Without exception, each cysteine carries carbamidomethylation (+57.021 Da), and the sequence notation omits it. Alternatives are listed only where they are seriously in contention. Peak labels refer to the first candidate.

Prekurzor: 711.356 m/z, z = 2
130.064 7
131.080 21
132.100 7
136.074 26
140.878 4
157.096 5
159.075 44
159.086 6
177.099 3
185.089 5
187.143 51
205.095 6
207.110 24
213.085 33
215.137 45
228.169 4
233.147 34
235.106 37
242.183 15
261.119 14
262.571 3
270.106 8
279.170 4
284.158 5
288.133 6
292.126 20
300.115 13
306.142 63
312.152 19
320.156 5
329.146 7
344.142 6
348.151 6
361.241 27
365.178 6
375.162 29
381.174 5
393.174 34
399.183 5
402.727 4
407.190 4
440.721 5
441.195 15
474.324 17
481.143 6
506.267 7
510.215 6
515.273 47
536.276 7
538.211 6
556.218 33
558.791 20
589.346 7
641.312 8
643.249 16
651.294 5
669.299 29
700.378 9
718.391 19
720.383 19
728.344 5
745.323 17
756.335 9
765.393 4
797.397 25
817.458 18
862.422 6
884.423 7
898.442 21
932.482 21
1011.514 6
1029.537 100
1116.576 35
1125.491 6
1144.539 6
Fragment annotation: 132.100 -> y1; 233.147 -> y2; 361.241 -> y3; 474.324 -> y4; 589.346 -> y5; 718.391 -> y6; 817.458 -> y7; 932.482 -> y8; 1029.537 -> y9; 515.273 -> y9(2+); 1116.576 -> y10; 558.791 -> y10(2+); 159.075 -> b2; 306.142 -> b3; 393.174 -> b4; 215.137 -> y2-18; 700.378 -> y6-18; 506.267 -> y9-18(2+); 288.133 -> b3-18; 375.162 -> b4-18; 131.080 -> a2; 365.178 -> a4; 157.096 -> int. SP-28; 177.099 -> int. GF-28; 185.089 -> int. SP; 205.095 -> int. GF; 207.110 -> int. FS-28; 213.085 -> int. PD; 235.106 -> int. FS; 242.183 -> int. LK; 292.126 -> int. GFS; 300.115 -> int. SPD; 312.152 -> int. PDV; 344.142 -> int. DVE; 399.183 -> int. SPDV; 441.195 -> int. PDVE; 556.218 -> int. PDVED; 669.299 -> int. PDVEDL
Proposed sequence: TGFSPDVEDLKTL (high)
Modifications: none | Elemental formula: C63H100N14O23 | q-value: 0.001

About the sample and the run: Species: Mus musculus. Sample details: strain: HEK293T (expression host); material: purified recombinant ADAMTSL2-Myc-6xHis protein. Proteolytic enzyme: chymotrypsin. The instrument in this experiment was Q Exactive; ions were fragmented by HCD.